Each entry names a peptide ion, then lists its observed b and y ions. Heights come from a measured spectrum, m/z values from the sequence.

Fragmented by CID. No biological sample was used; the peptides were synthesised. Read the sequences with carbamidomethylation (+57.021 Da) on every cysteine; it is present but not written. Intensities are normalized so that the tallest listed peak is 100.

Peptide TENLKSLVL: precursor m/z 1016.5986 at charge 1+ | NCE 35
344.25	1	y3
345.14	4	b3
431.29	1	y4
458.22	10	b4
559.38	3	y5
586.32	6	b5
672.47	2	y6
673.35	9	b6
786.44	33	b7
786.51	33	y7
885.50	100	b8
915.55	1	y8

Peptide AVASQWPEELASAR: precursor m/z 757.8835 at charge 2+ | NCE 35
242.15	2	b3
246.16	1	y2
329.18	2	b4
333.19	7	y3
388.20	1	y7(2+)
404.23	6	y4
436.73	1	y8(2+)
457.24	9	b5
517.31	5	y5
529.77	2	y9(2+)
593.80	2	y10(2+)
637.31	7	y11(2+)
643.32	32	b6
646.35	2	y6
672.83	14	y12(2+)
722.36	1	y13(2+)
740.37	3	b7
775.39	2	y7
869.42	1	b8
872.45	100	y8
998.46	3	b9
1058.53	55	y9
1111.54	4	b10
1182.58	7	b11
1186.59	6	y10
1269.61	2	b12
1273.62	4	y11
1340.65	1	b13
1344.65	2	y12

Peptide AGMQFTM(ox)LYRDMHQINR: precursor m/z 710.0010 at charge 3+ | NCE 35
260.11	7	b3
265.66	1	y4(2+)
289.16	2	y2
334.19	8	y5(2+)
388.16	5	b4
399.71	16	y6(2+)
402.25	7	y3
457.22	1	y7(2+)
530.30	17	y4
535.23	25	b5
535.27	25	y8(2+)
608.29	3	b10(2+)
616.80	17	y9(2+)
636.28	9	b6
667.36	80	y5
673.34	24	y10(2+)
746.86	4	y11(2+)
783.32	5	b7
797.38	55	y12(2+)
798.40	35	y6
799.85	17	b13(2+)
863.88	11	b14(2+)
870.92	100	y13(2+)
896.40	4	b8
913.43	6	y7
920.42	7	b15(2+)
934.95	43	y14(2+)
1000.47	11	y15(2+)
1028.98	4	y16(2+)
1059.46	2	b9
1069.53	2	y8
1215.56	1	b10
1232.60	1	y9
1330.59	6	b11
1345.68	1	y10
1461.63	2	b12
1598.69	1	b13

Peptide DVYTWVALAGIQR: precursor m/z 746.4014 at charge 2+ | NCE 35
215.10	1	b2
303.18	5	y2
329.21	1	y6(2+)
378.17	1	b3
416.26	12	y3
473.28	100	y4
479.21	3	b4
507.30	1	y9(2+)
544.32	33	y5
557.82	1	y10(2+)
639.35	5	y11(2+)
657.40	17	y6
665.29	4	b5
688.89	1	y12(2+)
728.44	23	y7
764.36	9	b6
827.51	17	y8
835.40	12	b7
948.48	28	b8
1013.59	7	y9
1019.52	74	b9
1076.54	13	b10
1114.64	4	y10
1189.63	9	b11
1277.70	1	y11
1317.68	2	b12

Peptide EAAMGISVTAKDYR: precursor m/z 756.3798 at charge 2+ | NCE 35
272.12	4	b3
338.18	100	y2
403.16	1	b4
426.73	1	y7(2+)
453.21	8	y3
460.19	4	b5
470.25	2	y8(2+)
530.28	1	b11(2+)
555.30	9	y10(2+)
573.27	5	b6
581.30	7	y4
587.79	1	b12(2+)
620.82	11	y11(2+)
652.34	9	y5
656.34	13	y12(2+)
660.30	2	b7
669.32	1	b13(2+)
691.86	11	y13(2+)
759.37	1	b8
852.46	13	y7
860.42	1	b9
931.46	1	b10
939.49	59	y8
1052.57	9	y9
1059.55	1	b11
1109.59	22	y10
1174.58	86	b12
1240.64	3	y11
1311.67	1	y12
1337.64	2	b13

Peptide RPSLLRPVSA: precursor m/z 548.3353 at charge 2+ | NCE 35
177.09	7	y2
254.16	8	b2
265.16	1	y5(2+)
276.16	2	y3
284.18	6	b5(2+)
341.19	3	b3
362.23	37	b6(2+)
373.21	19	y4
410.76	2	b7(2+)
454.28	11	b4
460.30	15	b8(2+)
470.28	23	y9(2+)
503.81	100	b9(2+)
529.31	9	y5
567.36	11	b5
642.39	9	y6
723.46	10	b6
755.48	10	y7
820.52	1	b7
842.51	18	y8
919.58	1	b8
939.56	84	y9
1006.62	2	b9